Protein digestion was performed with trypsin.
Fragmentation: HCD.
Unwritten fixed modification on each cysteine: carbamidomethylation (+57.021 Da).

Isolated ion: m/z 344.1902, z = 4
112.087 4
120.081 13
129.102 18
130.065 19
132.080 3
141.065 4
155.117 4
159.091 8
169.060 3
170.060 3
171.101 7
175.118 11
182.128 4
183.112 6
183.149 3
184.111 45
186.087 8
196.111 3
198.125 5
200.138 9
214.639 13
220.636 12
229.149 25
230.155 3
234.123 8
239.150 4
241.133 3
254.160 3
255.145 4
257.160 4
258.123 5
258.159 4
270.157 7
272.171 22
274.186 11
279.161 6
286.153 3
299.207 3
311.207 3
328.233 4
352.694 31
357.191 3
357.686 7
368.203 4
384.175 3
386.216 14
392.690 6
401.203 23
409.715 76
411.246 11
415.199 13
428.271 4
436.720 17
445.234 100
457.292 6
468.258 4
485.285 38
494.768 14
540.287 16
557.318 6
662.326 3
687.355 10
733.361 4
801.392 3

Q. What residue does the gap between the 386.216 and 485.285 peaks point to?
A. The match is valine (V): gap 99.069, residue mass 99.068.

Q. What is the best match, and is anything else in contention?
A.
- KAWVANFERPR (confidence 0.99)

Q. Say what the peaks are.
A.
- imm. R-NH3, 112.09
- imm. F, 120.08
- imm. W, 159.09
- y(1), 175.12
- b(2)-H2O, 182.13
- b(2)-NH3, 183.11
- internal AN, 186.09
- b(2), 200.14
- y(3)++, 214.64
- y(2)-H2O, 254.16
- y(2)-NH3, 255.15
- internal AW, 258.12
- internal WV-CO, 258.16
- y(2), 272.17
- y(4)++, 279.16
- internal WV, 286.15
- y(5)++, 352.69
- internal AWV, 357.19
- b(3), 386.22
- y(6)-NH3++, 401.20
- y(6)++, 409.72
- y(3)-NH3, 411.25
- y(3), 428.27
- y(7)-NH3++, 436.72
- y(7)++, 445.23
- a(4), 457.29
- b(4)-NH3, 468.26
- b(4), 485.29
- y(8)++, 494.77
- y(4)-NH3, 540.29
- y(4), 557.32
- y(5)-NH3, 687.36
- y(6)-NH3, 801.39